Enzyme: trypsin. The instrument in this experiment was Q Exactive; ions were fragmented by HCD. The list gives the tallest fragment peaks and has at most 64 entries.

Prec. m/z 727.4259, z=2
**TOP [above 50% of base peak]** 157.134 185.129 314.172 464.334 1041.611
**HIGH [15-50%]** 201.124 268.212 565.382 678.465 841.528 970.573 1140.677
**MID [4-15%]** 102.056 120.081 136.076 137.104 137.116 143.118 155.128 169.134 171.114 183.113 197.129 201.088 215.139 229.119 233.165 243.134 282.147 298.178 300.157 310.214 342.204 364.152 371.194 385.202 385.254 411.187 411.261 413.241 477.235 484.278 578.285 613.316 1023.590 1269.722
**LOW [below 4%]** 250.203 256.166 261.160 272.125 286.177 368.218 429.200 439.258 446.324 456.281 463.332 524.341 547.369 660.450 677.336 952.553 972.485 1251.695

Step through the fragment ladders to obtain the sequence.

Neutral mass 1452.837 Da (precursor m/z 727.4259, 2+).

y fragments, read from the C-terminus, starting with one water and one proton (19.018):
y1 155.128: +136.110 = K(+8.01)
y2 268.212: +113.084 = L/I
y4 464.334: +196.122 = a gap consistent with P + V
y5 565.382: +101.048 = T
y6 678.465: +113.083 = L/I
y7 841.528: +163.063 = Y
y8 970.573: +129.045 = E
y9 1041.611: +71.038 = A
y10 1140.677: +99.066 = V
y11 1269.722: +129.045 = E
Difference between MH+ and the last y ion: 184.12 = a gap consistent with A + L/I

Beginning at a proton (1.007), read the b ions from the N-terminus:
b2 185.129: +184.122 = a gap consistent with A + L/I
b3 314.172: +129.043 = E
b4 413.241: +99.069 = V
b5 484.278: +71.037 = A
b6 613.316: +129.038 = E

Sequence with mass gaps: {184.122}EVAEYLT{196.122}LK(+8). L stands for leucine or isoleucine, which have the same mass.

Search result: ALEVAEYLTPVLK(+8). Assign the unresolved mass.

Gap 184.122 -> AL (184.121)
Gap 196.122 -> PV (196.121)
The peptide's calculated mass is 1452.832 Da.

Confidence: 0.99
Assignments:
mz,ion
102.06,E immonium
136.08,Y immonium
137.12,y1-H2O
143.12,VA-CO internal
155.13,y1
157.13,a2
169.13,PV-CO internal
171.11,VA internal
185.13,b2
197.13,PV internal
201.09,AE internal
201.12,EV-CO internal
215.14,LT internal
229.12,EV internal
243.13,LE internal
250.20,y2-H2O
268.21,y2
282.15,EVA-H2O internal
286.18,a3
298.18,TPV internal
300.16,EVA internal
310.21,PVL internal
314.17,b3
342.20,LEV internal
364.15,AEY internal
411.26,LTPV internal
413.24,b4
429.20,EVAE internal
446.32,y4-H2O
456.28,a5
464.33,y4
477.24,AEYL internal
484.28,b5
547.37,y5-H2O
565.38,y5
613.32,b6
660.45,y6-H2O
678.47,y6
841.53,y7
970.57,y8
1041.61,y9
1140.68,y10
1269.72,y11